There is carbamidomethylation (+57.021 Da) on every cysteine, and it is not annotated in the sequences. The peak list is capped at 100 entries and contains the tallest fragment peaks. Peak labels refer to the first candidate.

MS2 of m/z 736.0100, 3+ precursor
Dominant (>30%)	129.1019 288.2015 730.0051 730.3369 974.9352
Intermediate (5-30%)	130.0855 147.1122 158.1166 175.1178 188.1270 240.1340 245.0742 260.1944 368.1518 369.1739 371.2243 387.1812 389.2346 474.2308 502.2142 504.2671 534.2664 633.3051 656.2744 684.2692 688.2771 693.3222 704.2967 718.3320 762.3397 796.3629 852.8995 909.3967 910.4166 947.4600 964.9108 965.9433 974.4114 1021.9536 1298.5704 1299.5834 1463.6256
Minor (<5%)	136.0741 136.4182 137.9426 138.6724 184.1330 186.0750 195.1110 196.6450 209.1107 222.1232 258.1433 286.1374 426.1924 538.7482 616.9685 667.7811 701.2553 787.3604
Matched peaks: 147.11 y1 | 260.19 y2 | 389.23 y3 | 504.27 y4 | 633.31 y5 | 762.34 y6 | 947.46 y8 | 474.23 y8^2 | 538.75 y9^2 | 1463.63 y12 | 796.36 y13^2 | 852.90 y14^2 | 910.42 y15^2 | 974.94 y16^2 | 258.14 b2 | 387.18 b3 | 502.21 b4 | 787.36 b13^2 | 909.40 b15^2 | 129.10 y1-H2O | 130.09 y1-NH3 | 371.22 y3-H2O | 965.94 y16-H2O^2 | 240.13 b2-H2O | 369.17 b3-H2O | 1298.57 b11-H2O | 964.91 b16-H2O^2 | 1021.95 b17-NH3^2 | 730.01 prec-H2O^3 | 730.34 prec-NH3^3 | 245.07 ED internal | 1299.58 b11-H2O 13C
Shortlist: {"EKEDLKEEEEGKEEDEIK": "high"}
Mods: none; Elemental formula: C91H148N22O41; Monoisotopic mass: 2205.0172 Da; Precursor mass error: -4.1 ppm; Matched intensity: 74%; Cleavages seen: 13 of 17; Organism: Homo sapiens

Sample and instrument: The specimen is from Homo sapiens. Recorded for this sample: run type: fraction series; strain: HEK293; material: cells; dose: 1 mg peptide; fraction: 01. The digest was prepared with trypsin. Dissociation method: HCD.